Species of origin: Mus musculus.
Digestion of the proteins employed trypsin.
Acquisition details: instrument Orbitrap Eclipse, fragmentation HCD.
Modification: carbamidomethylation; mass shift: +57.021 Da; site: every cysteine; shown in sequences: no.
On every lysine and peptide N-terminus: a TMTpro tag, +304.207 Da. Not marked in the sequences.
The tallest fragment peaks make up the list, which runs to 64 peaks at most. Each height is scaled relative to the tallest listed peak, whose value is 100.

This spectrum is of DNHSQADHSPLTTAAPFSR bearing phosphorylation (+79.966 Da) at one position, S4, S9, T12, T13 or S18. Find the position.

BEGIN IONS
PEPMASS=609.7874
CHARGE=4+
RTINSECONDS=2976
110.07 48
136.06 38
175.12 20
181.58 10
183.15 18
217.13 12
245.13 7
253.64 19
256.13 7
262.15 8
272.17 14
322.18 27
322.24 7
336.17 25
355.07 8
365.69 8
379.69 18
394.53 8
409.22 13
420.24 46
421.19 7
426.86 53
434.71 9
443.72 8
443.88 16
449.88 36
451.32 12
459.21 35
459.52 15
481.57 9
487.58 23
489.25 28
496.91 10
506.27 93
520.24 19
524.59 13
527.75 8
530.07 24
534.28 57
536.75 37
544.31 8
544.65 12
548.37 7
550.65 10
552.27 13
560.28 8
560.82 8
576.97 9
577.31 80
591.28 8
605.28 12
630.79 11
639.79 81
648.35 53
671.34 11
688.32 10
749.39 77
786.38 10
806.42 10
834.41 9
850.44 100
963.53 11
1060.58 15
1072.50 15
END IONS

The ion evidence from b9(3+) at 459.52, y8 at 850.44 and y10 at 1060.58 matches a modified S9 and not a modification on T12. y7 at 749.39, y8 at 850.44 and y10 at 1060.58 can be explained by S9 but not by T13. When tested against b4(2+) at 379.69, b7(2+) at 536.75 and b7 at 1072.50, the placement at S9 holds and the placement at S4 does not. The modification sits at S9, so the peptide is DNHSQADHS[Phospho]PLTTAAPFSR.

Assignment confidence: 0.99
Matched peaks: 110.07 is immonium H; 175.12 is y1; 245.13 is y2-NH3; 253.64 is y4(2+); 262.15 is y2; 336.17 is b3(2+); 379.69 is b4(2+); 409.22 is y3; 420.24 is b1; 434.71 is b5-H2O(2+); 443.72 is b5(2+); 459.52 is b9(3+); 489.25 is y4-NH3; 506.27 is y4; 527.75 is b7-H2O(2+); 534.28 is b2; 536.75 is b7(2+); 560.28 is y5-NH3; 577.31 is y5; 605.28 is b8(2+); 639.79 is b9-H3PO4(2+); 648.35 is y6; 671.34 is b3; 688.32 is b10-H3PO4(2+); 749.39 is y7; 834.41 is y16-H3PO4(2+); 850.44 is y8; 963.53 is y9; 1060.58 is y10; 1072.50 is b7